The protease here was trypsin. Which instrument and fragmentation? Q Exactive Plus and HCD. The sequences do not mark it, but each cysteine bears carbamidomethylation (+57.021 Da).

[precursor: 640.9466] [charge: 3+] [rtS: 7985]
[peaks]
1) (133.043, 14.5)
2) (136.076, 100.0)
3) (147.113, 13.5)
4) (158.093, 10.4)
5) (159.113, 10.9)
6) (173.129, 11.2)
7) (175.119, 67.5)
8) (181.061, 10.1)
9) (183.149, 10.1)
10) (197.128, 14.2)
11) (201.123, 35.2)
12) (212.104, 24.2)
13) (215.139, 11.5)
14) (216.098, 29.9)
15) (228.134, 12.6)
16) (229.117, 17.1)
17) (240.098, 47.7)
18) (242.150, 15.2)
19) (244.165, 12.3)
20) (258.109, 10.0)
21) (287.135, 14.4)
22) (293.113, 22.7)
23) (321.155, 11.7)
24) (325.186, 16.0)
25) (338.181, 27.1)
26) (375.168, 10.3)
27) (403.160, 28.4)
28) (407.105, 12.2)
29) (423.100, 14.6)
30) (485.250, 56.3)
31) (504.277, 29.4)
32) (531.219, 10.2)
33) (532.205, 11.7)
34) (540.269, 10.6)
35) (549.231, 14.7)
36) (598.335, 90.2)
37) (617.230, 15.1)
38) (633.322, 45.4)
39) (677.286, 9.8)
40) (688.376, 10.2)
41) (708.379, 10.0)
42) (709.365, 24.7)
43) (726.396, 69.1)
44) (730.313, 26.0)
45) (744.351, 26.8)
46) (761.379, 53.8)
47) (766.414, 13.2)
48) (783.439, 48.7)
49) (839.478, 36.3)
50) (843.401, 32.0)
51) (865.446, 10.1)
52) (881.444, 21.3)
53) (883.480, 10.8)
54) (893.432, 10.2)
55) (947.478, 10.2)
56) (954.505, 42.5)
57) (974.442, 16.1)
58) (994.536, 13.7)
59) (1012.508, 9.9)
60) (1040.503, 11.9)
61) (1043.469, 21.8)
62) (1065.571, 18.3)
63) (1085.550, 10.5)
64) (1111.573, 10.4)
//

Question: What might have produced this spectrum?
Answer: [Gln->pyro-Glu]-QQYEQCM[Oxidation]DLQLFYR
Match confidence: very strong

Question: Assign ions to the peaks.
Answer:
| m/z | ion |
|---|---|
| 175.119 | y1 |
| 338.181 | y2 |
| 485.250 | y3 |
| 598.335 | y4 |
| 726.396 | y5 |
| 839.478 | y6 |
| 954.505 | y7 |
| 240.098 | b2 |
| 403.160 | b3 |
| 532.205 | b4 |
| 158.093 | y1-NH3 |
| 321.155 | y2-NH3 |
| 709.365 | y5-NH3 |
| 212.104 | a2 |
| 375.168 | a3 |
| 201.123 | int. DL-CO |
| 229.117 | int. DL |
| 242.150 | int. LQ |
| 258.109 | int. EQ |
| 293.113 | int. YE |
| 423.100 | int. CM[Oxidation]D |
| 549.231 | int. QYEQ |
| 133.043 | C(cam) immonium |
| 136.076 | Y immonium |

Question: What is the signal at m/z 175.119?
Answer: m/z 175.119 is y1: the last residue (R), charge 1+.

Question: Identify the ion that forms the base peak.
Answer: The ion Y immonium accounts for m/z 136.076: the immonium ion of tyrosine.

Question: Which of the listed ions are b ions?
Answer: b2, b3 and b4.

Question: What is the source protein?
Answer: Spectrin alpha chain, non-erythrocytic 1 (Sptan1, P16546), residues 461 to 474.